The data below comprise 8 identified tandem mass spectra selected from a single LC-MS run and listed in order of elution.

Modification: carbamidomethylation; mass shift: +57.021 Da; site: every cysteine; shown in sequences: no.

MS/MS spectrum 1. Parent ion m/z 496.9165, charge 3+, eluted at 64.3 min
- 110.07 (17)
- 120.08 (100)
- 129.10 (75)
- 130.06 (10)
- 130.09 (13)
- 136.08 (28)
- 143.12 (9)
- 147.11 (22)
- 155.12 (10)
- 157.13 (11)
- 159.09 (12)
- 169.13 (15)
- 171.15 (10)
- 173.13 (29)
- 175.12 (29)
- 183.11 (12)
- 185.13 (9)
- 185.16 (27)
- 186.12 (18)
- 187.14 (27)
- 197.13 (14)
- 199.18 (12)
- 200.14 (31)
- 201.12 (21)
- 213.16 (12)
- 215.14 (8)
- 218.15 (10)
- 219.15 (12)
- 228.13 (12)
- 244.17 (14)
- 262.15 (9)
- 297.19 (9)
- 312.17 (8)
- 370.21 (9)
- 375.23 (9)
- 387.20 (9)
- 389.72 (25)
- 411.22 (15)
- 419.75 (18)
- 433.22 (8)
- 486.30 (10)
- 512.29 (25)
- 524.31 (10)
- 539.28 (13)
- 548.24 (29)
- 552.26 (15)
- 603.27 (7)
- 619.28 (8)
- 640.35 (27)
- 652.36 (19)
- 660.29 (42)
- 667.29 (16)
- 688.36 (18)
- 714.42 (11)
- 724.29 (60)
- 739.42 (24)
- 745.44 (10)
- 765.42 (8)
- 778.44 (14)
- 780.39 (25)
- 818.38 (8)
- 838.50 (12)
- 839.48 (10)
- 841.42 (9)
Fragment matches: 175.12 is y1+ +R; 724.29 is y6+; 539.28 is b6+; 652.36 is b7+ +I; 603.27 is y5-CH4SO+; 660.29 is y6-CH4SO+
Possible peptides:
  AGPVVDILGDEM(+15.99)TR (90%)
Formula: C62H105N17O23S

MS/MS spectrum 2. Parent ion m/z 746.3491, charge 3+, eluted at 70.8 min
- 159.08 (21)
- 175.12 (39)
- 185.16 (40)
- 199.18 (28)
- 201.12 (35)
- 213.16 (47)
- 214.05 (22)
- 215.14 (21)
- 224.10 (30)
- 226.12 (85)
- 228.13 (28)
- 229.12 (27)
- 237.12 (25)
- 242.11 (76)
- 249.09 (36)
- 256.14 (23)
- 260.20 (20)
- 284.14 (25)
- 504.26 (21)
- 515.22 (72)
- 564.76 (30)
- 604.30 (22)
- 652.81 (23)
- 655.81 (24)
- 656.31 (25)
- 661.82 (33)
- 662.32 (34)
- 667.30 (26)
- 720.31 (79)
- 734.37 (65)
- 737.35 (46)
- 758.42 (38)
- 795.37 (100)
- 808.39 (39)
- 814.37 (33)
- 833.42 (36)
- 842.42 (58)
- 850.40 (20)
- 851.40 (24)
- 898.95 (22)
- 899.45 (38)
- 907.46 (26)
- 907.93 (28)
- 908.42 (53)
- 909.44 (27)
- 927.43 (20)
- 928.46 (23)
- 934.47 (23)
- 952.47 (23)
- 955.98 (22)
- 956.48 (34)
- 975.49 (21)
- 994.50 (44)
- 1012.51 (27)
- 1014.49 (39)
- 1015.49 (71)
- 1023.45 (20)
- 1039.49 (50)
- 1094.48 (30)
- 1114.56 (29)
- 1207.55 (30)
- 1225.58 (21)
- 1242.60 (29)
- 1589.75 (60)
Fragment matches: 504.26 is y4+; 908.42 is y7+ +CML; 1023.45 is y8+ +D; 1094.48 is y9+ +A; 1207.55 is y10+ +L; 604.30 is y10++; 1589.75 is y14+; 795.37 is y14++; 907.93 is y16++ +PQ; 159.08 is b2+ +AS; 850.40 is y15-H2O++; 242.11 is b3-H2O+
Possible peptides:
  ASTYPQPEGVLADCMLHYGK (90%)
Formula: C98H149N25O31S2

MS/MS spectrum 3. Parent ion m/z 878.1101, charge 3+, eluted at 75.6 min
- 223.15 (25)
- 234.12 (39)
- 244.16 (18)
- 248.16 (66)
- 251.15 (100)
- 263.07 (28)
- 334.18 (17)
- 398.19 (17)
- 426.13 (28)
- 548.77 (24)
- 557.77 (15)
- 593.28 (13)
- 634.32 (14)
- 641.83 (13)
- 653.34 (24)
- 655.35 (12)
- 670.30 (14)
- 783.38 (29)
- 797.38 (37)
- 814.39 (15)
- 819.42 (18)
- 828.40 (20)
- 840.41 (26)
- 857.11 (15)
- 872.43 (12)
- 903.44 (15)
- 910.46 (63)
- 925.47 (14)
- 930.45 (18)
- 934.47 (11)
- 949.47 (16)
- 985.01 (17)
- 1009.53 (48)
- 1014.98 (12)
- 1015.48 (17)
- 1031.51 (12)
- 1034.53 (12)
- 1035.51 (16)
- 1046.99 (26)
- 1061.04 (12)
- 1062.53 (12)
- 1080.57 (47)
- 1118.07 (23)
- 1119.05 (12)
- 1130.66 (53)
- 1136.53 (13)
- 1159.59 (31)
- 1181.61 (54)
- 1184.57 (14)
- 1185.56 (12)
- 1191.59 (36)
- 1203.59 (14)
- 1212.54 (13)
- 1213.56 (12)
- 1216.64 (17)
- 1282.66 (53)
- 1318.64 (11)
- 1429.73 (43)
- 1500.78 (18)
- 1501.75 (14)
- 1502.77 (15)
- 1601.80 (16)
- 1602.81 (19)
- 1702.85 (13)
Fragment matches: 248.16 is y2+ +TK; 634.32 is y5+ +RDD; 797.38 is y6+ +Y; 910.46 is y7+ +L; 1009.53 is y8+ +V; 1080.57 is y9+ +A; 1181.61 is y10+ +T; 1282.66 is y11+ +T; 641.83 is y11++; 1429.73 is y12+ +F; 1500.78 is y13+ +A; 1601.80 is y14+ +T; 1702.85 is y15+ +T; 925.47 is y16++ +F; 1061.04 is y19++ +TGL; 1118.07 is y20++ +N; 1191.59 is y21++ +M(+15.99); 840.41 is y22+++ +H; 251.15 is b2+ +IH; 398.19 is b3+ +M(+15.99); 670.30 is b6+ +NTG; 783.38 is b7+ +L; 930.45 is b8+ +F; 1031.51 is b9+ +T; 1203.59 is b11+ +TA; 1159.59 is y21-CH4SO++; 334.18 is b3-CH4SO+; 557.77 is b10-H2O++; 1185.56 is b11-H2O+; 593.28 is b11-H2O++; 1184.57 is b21-NH3++; 223.15 is a2+; 872.43 is precursor-NH3+++; 1602.81 is y14+ M+1
Possible peptides:
  IHM(+15.99)NTGLFTTAFTTAVLYRDDTK (99%)
Formula: C117H182N30O37S

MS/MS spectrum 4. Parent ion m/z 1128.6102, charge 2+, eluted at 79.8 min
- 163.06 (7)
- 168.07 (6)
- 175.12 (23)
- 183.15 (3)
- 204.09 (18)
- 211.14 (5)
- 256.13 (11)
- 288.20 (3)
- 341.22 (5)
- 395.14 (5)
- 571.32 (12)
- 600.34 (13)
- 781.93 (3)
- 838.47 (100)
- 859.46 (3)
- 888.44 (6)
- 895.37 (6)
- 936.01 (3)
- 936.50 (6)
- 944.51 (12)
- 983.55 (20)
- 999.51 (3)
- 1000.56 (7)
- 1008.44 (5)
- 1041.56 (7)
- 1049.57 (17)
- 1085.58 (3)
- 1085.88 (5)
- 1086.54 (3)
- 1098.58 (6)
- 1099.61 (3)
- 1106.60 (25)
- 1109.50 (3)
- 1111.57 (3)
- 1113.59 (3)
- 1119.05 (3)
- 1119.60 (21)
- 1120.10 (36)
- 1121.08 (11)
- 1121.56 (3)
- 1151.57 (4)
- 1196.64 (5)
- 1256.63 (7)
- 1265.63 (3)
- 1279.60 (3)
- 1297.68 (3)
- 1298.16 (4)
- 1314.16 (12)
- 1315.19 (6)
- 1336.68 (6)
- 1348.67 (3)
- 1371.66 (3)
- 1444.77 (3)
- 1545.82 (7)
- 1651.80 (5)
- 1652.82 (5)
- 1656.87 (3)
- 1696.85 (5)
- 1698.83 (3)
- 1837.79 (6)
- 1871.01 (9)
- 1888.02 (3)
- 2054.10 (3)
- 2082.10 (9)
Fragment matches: 175.12 is y1+ +R; 288.20 is y2+ +I; 600.34 is y5+ +PNT; 1000.56 is y8+ +PFR; 781.93 is y13++; 838.47 is y14++ +L; 1888.02 is y16+ +PD; 944.51 is y16++; 1049.57 is y18++ +PL; 256.13 is b3+ +SAP; 1256.63 is b12+; 1656.87 is b15+ +PFR; 2082.10 is b19+; 1041.56 is b19++; 983.55 is y8-NH3+; 1196.64 is y10-NH3+; 1297.68 is y11-NH3+; 1444.77 is y12-NH3+; 1545.82 is y13-NH3+; 1871.01 is y16-NH3+; 936.01 is y16-NH3++; 1336.68 is b13-NH3+; 2054.10 is a19+; 1119.60 is precursor-H2O++; 1120.10 is precursor-NH3++; 183.15 is internal-PL-CO; 211.14 is internal-PL; 936.50 is y16-NH3++ M+1
Possible peptides:
  SAPLPDLTFTNVPFRPNTIR (90%)
Formula: C103H162N28O29

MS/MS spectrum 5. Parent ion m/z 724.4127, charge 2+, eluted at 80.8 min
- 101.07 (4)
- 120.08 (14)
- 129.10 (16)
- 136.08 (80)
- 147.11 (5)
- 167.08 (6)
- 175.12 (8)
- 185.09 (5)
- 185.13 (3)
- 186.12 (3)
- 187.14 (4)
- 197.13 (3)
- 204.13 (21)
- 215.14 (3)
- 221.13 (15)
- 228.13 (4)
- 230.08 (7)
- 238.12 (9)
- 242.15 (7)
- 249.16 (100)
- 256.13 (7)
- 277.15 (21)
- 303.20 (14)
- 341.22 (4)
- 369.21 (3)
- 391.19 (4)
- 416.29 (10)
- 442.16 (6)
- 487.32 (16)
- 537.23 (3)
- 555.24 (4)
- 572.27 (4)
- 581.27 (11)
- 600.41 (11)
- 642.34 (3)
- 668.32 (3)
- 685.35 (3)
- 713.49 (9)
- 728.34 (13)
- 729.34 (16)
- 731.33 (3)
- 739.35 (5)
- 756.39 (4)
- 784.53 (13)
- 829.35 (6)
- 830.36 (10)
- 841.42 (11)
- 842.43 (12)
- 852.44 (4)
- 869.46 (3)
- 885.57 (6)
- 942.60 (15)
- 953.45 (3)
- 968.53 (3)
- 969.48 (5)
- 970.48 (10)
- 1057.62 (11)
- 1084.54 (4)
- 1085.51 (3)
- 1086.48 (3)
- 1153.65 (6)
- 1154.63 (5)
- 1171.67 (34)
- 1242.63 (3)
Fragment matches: 147.11 is y1+ +K; 204.13 is y2+ +G; 303.20 is y3+ +V; 416.29 is y4+ +L; 487.32 is y5+ +A; 600.41 is y6+ +I; 713.49 is y7+ +L; 784.53 is y8+ +A; 885.57 is y9+ +T; 942.60 is y10+ +G; 1057.62 is y11+ +D; 1171.67 is y12+ +N; 277.15 is b2+ +YI; 391.19 is b3+ +N; 129.10 is y1-H2O+; 186.12 is y2-H2O+; 1153.65 is y12-H2O+; 1154.63 is y12-NH3+; 249.16 is a2+; 185.13 is internal-AL; 228.13 is internal-IN; 230.08 is internal-ND; 341.22 is internal-ALVG; 136.08 is Imm-Y
Possible peptides:
  YINDGTALIALVGK (99%)
Formula: C66H110N16O20

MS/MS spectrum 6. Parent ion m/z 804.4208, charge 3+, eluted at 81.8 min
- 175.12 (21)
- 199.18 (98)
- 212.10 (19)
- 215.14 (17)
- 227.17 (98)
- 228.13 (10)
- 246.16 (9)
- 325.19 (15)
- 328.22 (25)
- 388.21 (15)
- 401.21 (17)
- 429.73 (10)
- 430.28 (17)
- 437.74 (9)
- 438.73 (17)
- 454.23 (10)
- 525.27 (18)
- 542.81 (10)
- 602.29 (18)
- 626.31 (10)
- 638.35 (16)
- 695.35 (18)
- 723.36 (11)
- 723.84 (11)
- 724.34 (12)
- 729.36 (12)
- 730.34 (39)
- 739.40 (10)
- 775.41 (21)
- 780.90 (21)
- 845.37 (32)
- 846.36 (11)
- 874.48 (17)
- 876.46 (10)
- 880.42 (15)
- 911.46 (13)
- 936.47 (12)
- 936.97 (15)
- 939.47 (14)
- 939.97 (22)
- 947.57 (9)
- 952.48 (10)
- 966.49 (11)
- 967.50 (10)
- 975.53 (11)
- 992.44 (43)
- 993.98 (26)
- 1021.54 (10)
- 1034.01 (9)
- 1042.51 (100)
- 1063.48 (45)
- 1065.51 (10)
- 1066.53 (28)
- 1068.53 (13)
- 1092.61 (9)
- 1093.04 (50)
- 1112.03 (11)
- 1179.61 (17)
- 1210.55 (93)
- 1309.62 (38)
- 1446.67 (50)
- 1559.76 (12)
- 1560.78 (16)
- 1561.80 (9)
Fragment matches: 175.12 is y1+ +R; 401.21 is y3+ +PE; 602.29 is y5+ +SN; 730.34 is y6+ +Q; 845.37 is y7+ +D; 992.44 is y8+ +F; 1063.48 is y9+ +A; 1210.55 is y10+ +F; 1309.62 is y11+ +V; 1446.67 is y12+ +H; 723.84 is y12++; 1559.76 is y13+ +I; 880.42 is y15++ +EA; 936.97 is y16++ +L; 993.98 is y17++ +N; 1042.51 is y18++ +P; 695.35 is y18+++; 1093.04 is y19++ +T; 227.17 is b2+ +LL; 328.22 is b3+ +T; 1034.01 is y18-NH3++; 542.81 is b10-H2O++; 199.18 is a2+; 212.10 is internal-PN; 215.14 is internal-LT; 228.13 is internal-NL; 325.19 is internal-PNL; 454.23 is internal-PNLE; 525.27 is internal-PNLEA; 638.35 is internal-PNLEAI; 724.34 is y12++ M+1; 1560.78 is y13+ M+1
Possible peptides:
  LLTPNLEAIHVFAFDQSNPER (99%)
Formula: C109H167N29O33

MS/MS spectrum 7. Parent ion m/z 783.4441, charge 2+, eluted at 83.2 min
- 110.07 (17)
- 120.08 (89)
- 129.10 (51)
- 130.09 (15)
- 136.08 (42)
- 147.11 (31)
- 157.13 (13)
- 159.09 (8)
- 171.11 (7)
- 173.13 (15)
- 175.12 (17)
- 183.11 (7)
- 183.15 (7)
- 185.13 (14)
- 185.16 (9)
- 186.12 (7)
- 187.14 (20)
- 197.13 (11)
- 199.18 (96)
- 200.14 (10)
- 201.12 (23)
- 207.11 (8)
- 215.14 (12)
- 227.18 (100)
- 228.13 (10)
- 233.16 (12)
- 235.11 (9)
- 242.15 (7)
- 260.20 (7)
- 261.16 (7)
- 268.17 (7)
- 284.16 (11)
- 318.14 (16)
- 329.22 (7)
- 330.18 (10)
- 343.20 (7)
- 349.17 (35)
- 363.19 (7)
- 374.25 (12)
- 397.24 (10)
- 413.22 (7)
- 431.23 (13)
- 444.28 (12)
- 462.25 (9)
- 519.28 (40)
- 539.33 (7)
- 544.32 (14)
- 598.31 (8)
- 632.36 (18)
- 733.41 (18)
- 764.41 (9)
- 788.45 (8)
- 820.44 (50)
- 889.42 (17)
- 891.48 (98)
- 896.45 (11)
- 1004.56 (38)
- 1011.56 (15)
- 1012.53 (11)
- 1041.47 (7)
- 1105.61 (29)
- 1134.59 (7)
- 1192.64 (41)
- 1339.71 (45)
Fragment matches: 147.11 is y1+ +K; 349.17 is y3+ +SD; 462.25 is y4+ +I; 519.28 is y5+ +G; 632.36 is y6+ +I; 733.41 is y7+ +T; 820.44 is y8+ +S; 891.48 is y9+ +A; 1004.56 is y10+ +I; 1105.61 is y11+ +T; 1192.64 is y12+ +S; 1339.71 is y13+ +F; 227.18 is b2+ +IL; 374.25 is b3+ +F; 129.10 is y1-H2O+; 130.09 is y1-NH3+; 544.32 is b5-H2O+; 199.18 is a2+; 157.13 is internal-IA-CO; 171.11 is internal-IG; 173.13 is internal-IS-CO; 183.11 is internal-IS-H2O; 185.13 is internal-IA; 187.14 is internal-TI-CO; 197.13 is internal-TI-H2O; 201.12 is internal-IS; 207.11 is internal-FS-CO; 215.14 is internal-TI; 233.16 is internal-LF-CO; 235.11 is internal-FS; 261.16 is internal-LF; 120.08 is Imm-F
Possible peptides:
  ILFSTIASTIGISDK (99%)
Formula: C71H120N16O23

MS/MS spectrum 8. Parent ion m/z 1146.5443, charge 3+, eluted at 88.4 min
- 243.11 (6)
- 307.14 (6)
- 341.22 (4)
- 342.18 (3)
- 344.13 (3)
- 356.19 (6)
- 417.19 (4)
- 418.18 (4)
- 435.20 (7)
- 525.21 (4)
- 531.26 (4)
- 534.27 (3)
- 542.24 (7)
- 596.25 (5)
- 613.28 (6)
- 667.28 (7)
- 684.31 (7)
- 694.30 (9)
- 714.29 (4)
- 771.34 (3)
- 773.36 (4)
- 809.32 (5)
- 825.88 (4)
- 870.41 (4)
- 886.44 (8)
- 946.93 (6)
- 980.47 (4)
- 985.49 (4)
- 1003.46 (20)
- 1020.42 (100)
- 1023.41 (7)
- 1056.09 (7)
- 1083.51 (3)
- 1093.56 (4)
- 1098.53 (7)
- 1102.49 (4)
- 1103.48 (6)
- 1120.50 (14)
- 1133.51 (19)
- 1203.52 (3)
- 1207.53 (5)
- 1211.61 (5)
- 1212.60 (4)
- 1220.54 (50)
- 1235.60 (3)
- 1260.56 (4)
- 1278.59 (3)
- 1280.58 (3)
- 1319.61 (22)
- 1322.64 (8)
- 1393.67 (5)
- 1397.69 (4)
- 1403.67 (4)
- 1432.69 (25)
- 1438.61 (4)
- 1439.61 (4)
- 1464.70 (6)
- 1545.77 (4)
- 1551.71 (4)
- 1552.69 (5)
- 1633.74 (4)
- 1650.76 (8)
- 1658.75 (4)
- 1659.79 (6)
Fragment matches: 307.14 is y2+ +CK; 435.20 is y3+ +Q; 534.27 is y4+ +V; 694.30 is y5+ +C; 809.32 is y6+ +D; 1020.42 is y8+ +PN; 1133.51 is y9+ +L; 1220.54 is y10+ +S; 1319.61 is y11+ +V; 1432.69 is y12+ +L; 1545.77 is y13+ +I; 542.24 is b5+; 613.28 is b6+ +A; 684.31 is b7+ +A; 771.34 is b8+ +S; 1120.50 is b11+ +SYV; 1207.53 is b12+ +S; 1278.59 is b13+ +A; 1438.61 is b14+ +C; 1551.71 is b15+ +L; 1650.76 is b16+ +V; 417.19 is y3-H2O+; 418.18 is y3-NH3+; 1203.52 is y10-NH3+; 525.21 is b5-NH3+; 596.25 is b6-NH3+; 667.28 is b7-NH3+; 1102.49 is b11-H2O+; 1103.48 is b11-NH3+; 1260.56 is b13-H2O+; 1633.74 is b16-NH3+; 243.11 is internal-QN; 341.22 is internal-LVQ; 342.18 is internal-VQN; 356.19 is internal-QNI; 714.29 is internal-PNDCVQ; 1439.61 is b14+ M+1
Possible peptides:
  NGPCIAASSYVSACLVQNILVSLPNDCVQCK (99%)
Formula: C144H237N41O48S4

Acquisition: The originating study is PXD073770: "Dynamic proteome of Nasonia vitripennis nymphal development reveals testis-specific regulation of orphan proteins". Material from Nasonia vitripennis was analysed. Peptides were produced with trypsin as the protease. Instrument | Q Exactive HF.